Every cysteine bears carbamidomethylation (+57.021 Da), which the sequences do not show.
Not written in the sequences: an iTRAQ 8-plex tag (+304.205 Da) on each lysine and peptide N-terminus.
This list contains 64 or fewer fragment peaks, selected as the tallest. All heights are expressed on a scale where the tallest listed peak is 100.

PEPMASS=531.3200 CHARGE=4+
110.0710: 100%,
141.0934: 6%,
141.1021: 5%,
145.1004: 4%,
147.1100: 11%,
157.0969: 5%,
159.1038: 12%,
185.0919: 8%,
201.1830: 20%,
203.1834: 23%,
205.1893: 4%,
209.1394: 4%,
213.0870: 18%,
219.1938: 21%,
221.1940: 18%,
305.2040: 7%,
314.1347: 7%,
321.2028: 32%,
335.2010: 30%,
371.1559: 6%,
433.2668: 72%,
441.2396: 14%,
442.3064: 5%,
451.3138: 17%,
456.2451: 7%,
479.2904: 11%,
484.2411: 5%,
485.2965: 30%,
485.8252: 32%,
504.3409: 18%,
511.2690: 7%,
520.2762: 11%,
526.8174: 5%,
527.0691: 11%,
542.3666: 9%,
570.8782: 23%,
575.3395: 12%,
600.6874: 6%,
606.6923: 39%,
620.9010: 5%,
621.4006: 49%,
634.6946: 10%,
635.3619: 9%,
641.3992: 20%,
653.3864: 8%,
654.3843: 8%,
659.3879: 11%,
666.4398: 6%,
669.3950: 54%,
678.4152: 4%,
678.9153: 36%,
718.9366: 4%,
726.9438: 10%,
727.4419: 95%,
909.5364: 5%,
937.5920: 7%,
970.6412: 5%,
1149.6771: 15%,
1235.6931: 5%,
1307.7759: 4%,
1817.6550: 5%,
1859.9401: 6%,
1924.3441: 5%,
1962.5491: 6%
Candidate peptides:
#1 QVHPDTGISKK (high, 99%)
Modified residues: only the fixed ones
Calculated monoisotopic mass: 2121.2674 Da
Mass error: -7.8 ppm
Share of listed intensity explained: 64%
Bonds covered: 9 of 10
Stretches of unproven order: V2-H3
Interpreted peaks: 110.07: H immonium, 185.09: int PD-CO, 213.09: int PD, 314.13: int PDT, 335.20: b3²⁺, 371.16: int PDTG, 433.27: b1, 441.24: b5²⁺, 442.31: y2²⁺, 451.31: y1, 484.24: int PDTGI, 485.30: y8³⁺, 485.83: y3²⁺, 504.34: a2, 511.27: b7-H2O²⁺, 520.28: b7²⁺, 526.82: parent-H2O⁴⁺, 527.07: parent-NH3⁴⁺, 542.37: y4²⁺, 570.88: y5²⁺, 621.40: y6²⁺, 641.40: a3, 669.40: b3, 678.92: y7²⁺, 727.44: y8²⁺, 970.64: y3

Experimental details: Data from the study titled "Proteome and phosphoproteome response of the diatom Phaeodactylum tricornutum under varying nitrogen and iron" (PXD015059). The sample was taken from Phaeodactylum tricornutum. Instrument = LTQ Orbitrap Velos.